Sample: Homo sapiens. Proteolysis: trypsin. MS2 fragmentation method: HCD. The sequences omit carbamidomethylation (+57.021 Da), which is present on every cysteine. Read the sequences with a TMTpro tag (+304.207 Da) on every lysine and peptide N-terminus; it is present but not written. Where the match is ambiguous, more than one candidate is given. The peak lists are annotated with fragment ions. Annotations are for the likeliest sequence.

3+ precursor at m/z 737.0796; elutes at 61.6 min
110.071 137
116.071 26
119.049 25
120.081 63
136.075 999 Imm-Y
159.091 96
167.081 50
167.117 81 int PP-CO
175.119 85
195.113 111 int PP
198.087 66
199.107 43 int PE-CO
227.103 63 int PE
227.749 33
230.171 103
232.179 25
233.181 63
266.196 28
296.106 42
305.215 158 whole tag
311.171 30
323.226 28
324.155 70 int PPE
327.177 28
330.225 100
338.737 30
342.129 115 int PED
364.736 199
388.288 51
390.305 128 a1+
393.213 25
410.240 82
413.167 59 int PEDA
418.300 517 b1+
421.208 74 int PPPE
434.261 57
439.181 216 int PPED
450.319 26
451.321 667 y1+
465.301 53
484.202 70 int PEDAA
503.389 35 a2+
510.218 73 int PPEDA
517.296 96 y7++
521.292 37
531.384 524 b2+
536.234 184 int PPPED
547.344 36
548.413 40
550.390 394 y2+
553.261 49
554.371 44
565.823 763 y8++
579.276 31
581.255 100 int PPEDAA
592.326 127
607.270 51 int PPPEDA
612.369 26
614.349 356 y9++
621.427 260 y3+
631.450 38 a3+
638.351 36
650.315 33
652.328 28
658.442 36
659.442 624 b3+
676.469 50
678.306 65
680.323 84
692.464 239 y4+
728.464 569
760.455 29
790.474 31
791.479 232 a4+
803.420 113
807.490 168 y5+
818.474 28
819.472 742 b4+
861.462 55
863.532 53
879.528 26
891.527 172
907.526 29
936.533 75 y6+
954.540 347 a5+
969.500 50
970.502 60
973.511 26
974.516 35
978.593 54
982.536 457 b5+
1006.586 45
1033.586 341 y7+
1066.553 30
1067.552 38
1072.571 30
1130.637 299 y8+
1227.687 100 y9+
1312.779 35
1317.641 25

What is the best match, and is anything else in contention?
LLQCYPPPEDAAVK
Assignment confidence: 99%

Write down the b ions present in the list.
b1, b2, b3, b4 and b5.

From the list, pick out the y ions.
y1, y2, y3, y4, y5, y6, y7, y8 and y9.

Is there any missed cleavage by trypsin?
None were missed.